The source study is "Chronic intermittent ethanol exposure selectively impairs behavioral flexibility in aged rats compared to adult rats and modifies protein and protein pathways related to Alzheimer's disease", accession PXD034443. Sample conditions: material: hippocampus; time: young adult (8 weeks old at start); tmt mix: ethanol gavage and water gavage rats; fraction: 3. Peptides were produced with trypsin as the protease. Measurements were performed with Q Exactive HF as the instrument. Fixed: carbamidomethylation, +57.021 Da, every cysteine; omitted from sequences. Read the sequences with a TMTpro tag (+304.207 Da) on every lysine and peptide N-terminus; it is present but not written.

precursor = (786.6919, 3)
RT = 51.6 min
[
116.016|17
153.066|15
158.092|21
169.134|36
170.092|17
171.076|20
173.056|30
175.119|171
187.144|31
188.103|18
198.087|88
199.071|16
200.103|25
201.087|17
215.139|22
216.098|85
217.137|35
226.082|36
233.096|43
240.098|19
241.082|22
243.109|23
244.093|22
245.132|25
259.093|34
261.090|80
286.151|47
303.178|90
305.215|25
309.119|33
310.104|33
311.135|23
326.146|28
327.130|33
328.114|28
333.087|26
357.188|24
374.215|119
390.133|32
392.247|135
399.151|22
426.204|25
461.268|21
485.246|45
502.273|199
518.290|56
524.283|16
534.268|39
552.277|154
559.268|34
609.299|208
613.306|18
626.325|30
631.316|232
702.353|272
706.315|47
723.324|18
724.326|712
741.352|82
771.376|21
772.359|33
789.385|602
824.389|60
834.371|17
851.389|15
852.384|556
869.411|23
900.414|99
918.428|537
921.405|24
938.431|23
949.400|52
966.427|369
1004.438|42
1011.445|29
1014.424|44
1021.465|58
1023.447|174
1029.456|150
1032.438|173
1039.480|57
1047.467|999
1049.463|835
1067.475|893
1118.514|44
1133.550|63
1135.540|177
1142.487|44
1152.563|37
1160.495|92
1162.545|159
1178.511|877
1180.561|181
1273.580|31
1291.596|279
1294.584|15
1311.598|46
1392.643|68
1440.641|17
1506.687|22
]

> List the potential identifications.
{"SCGDQNTLMEESAEQAQR": "99%"}

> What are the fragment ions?
| m/z | ion |
|---|---|
| 175.119 | y1 |
| 303.178 | y2 |
| 374.215 | y3 |
| 502.273 | y4 |
| 631.316 | y5 |
| 702.353 | y6 |
| 789.385 | y7 |
| 918.428 | y8 |
| 1047.467 | y9 |
| 1178.511 | y10 |
| 1291.596 | y11 |
| 1392.643 | y12 |
| 1506.687 | y13 |
| 392.247 | b1 |
| 552.277 | b2 |
| 609.299 | b3 |
| 724.326 | b4 |
| 852.384 | b5 |
| 966.427 | b6 |
| 1067.475 | b7 |
| 1180.561 | b8 |
| 1311.598 | b9 |
| 1440.641 | b10 |
| 158.092 | y1-NH3 |
| 286.151 | y2-NH3 |
| 357.188 | y3-NH3 |
| 485.246 | y4-NH3 |
| 613.306 | y5-H2O |
| 771.376 | y7-H2O |
| 772.359 | y7-NH3 |
| 900.414 | y8-H2O |
| 1029.456 | y9-H2O |
| 1160.495 | y10-H2O |
| 1273.580 | y11-H2O |
| 534.268 | b2-H2O |
| 706.315 | b4-H2O |
| 834.371 | b5-H2O |
| 949.400 | b6-NH3 |
| 1049.463 | b7-H2O |
| 1162.545 | b8-H2O |
| 1294.584 | b9-NH3 |
| 524.283 | a2 |
| 824.389 | a5 |
| 938.431 | a6 |
| 1039.480 | a7 |
| 1152.563 | a8 |
| 173.056 | internal-GD |
| 187.144 | internal-TL-CO |
| 188.103 | internal-NT-CO |
| 198.087 | internal-NT-H2O |
| 200.103 | internal-QA |
| 201.087 | internal-AE |
| 215.139 | internal-TL |
| 216.098 | internal-NT |
| 217.137 | internal-LM-CO |
| 233.096 | internal-ME-CO |
| 241.082 | internal-EE-H2O |
| 243.109 | internal-QN |
| 244.093 | internal-DQ |
| 245.132 | internal-LM |
| 259.093 | internal-EE |
| 261.090 | internal-ME |
| 333.087 | internal-CGD |
| 390.133 | internal-MEE |
| 305.215 | whole tag |

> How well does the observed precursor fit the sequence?
That is an error of -0.4 ppm, since the calculated m/z is 786.6922.